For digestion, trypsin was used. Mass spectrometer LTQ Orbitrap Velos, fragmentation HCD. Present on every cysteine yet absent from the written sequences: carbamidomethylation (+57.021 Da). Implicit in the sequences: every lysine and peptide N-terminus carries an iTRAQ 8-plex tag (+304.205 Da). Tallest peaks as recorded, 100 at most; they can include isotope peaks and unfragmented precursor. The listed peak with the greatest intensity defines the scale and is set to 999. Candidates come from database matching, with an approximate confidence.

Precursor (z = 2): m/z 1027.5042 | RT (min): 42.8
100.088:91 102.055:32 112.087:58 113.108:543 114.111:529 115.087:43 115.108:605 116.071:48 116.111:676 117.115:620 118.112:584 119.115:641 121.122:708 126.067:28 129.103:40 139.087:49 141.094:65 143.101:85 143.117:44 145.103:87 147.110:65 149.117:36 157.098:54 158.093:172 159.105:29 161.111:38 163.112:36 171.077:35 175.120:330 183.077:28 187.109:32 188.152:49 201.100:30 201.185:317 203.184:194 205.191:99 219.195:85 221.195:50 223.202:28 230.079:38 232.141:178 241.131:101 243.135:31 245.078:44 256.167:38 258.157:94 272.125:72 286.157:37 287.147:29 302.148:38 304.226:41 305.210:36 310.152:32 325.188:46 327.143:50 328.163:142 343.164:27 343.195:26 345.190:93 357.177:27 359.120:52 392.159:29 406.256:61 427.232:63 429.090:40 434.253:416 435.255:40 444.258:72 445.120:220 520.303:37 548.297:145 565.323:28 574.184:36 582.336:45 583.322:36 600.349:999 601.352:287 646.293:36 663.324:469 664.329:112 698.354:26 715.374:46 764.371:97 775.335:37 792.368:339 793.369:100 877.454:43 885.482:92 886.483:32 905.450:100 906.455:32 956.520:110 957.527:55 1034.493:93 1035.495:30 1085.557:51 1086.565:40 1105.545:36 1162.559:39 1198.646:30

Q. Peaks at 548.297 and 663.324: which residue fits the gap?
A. The peaks are 115.027 apart, matching aspartate (D) with residue mass 115.027.

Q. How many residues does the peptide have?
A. Number of residues: 16.

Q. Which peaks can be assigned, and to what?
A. 600.349 y6-CH4SO; 121.122 reporter ion; 116.111 reporter ion; 119.115 reporter ion; 117.115 reporter ion; 115.108 reporter ion; 118.112 reporter ion; 113.108 reporter ion; 114.111 reporter ion; 663.324 b3; 434.253 b1; 792.368 b4; 175.120 y1; 601.352 y6-CH4SO isotope; 158.093 y1-NH3; 548.297 b2; 664.329 b3 isotope; 956.520 y10-CH4SO; 905.450 b5; 793.369 b4 isotope; 764.371 a4; 258.157 y2-CH4SO; 345.190 y3-CH4SO; 1034.493 b6; 885.482 y9-CH4SO; 444.258 y4-CH4SO; 272.125 internal DGV; 406.256 a1; 112.087 immonium R-NH3; 957.527 y10-CH4SO isotope; 359.120 internal NDE; 1085.557 y11-CH4SO; 715.374 y7-CH4SO; 877.454 a5; 435.255 b1 isotope; 1086.565 y11-CH4SO isotope; 1162.559 b8; 256.167 internal GVV; 520.303 a2; 775.335 b4-NH3; 305.210 whole tag; 646.293 b3-NH3; 102.055 immonium E; 886.483 y9-CH4SO isotope; 906.455 b5 isotope; 1198.646 y12-CH4SO; 1035.495 b6 isotope; 392.159 y3-NH3; 357.177 internal AGID; 343.164 internal GIDG; 343.195 internal GVVS

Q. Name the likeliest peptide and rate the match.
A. {"ENDEIEAGIDGVVSM[+15.9949]R": "almost certain"}

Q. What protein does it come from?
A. Oxaloacetate tautomerase FAHD1, mitochondrial (Fahd1, Q6AYQ8, Rattus norvegicus), residues 198 to 213.

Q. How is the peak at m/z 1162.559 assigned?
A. For m/z 1162.559, the assignment is b8: the first 8 residues (ENDEIEAG), charge 1+.